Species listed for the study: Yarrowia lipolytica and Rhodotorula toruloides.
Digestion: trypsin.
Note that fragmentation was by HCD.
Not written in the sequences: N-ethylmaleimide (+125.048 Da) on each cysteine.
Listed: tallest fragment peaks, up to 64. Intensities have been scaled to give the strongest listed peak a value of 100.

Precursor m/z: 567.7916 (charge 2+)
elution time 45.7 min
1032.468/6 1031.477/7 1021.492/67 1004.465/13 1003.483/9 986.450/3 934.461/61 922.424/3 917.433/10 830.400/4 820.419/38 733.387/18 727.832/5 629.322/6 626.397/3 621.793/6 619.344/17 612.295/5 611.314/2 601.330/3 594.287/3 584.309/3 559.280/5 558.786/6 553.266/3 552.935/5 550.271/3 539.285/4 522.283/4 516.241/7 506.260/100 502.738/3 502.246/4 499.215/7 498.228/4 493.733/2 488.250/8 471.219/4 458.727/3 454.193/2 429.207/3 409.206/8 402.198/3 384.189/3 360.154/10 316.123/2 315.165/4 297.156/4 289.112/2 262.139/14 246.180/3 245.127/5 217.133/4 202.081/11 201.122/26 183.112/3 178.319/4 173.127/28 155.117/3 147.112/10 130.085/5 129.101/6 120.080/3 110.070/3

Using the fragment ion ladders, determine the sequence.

Given a precursor m/z of 567.7916 and a charge of 2+, the neutral mass equals 1133.569 Da.

y series, C-terminal end first, starting from the mass of water plus a proton (19.018):
y1 147.112: +128.094 = K
y2 262.139: +115.027 = D
y3 409.206: +147.067 = F
y4 506.260: +97.054 = P
y5 619.344: +113.084 = L/I
y6 733.387: +114.043 = N
y7 820.419: +87.032 = S
y8 934.461: +114.042 = N
y9 1021.492: +87.031 = S
The gap from the last y ion to the whole peptide (MH+) is 113.08, which corresponds to L/I

b ladder from the N-terminus, baseline proton = 1.007:
b2 201.122: +200.115 = a gap (could be L/I + S, or T + V, in either order)
b3 315.165: +114.043 = N
b4 402.198: +87.033 = S
b5 516.241: +114.043 = N
b6 629.322: +113.081 = L/I

Spectrum assigned to LSNSNLPFDK (calc. 1133.572 Da). Telling L from I takes more than these masses.

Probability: 99%
Fragment annotation:
120.08  F immonium
129.10  y1-H2O
130.09  y1-NH3
147.11  y1
173.13  a2
183.11  b2-H2O
201.12  b2
202.08  internal SN
217.13  internal PF-CO
245.13  internal PF
262.14  y2
289.11  internal SNS
297.16  b3-H2O
315.17  b3
316.12  internal NSN
360.15  internal PFD
384.19  b4-H2O
402.20  b4
409.21  y3
429.21  internal NSNL
458.73  y8-H2O^2
488.25  y4-H2O
498.23  b5-H2O
499.22  b5-NH3
502.25  y9-H2O^2
502.74  y9-NH3^2
506.26  y4
516.24  b5
558.79  prec-H2O^2
559.28  prec-NH3^2
601.33  y5-H2O
611.31  b6-H2O
612.30  b6-NH3
619.34  y5
629.32  b6
733.39  y6
820.42  y7
917.43  y8-NH3
934.46  y8
1003.48  y9-H2O
1004.47  y9-NH3
1021.49  y9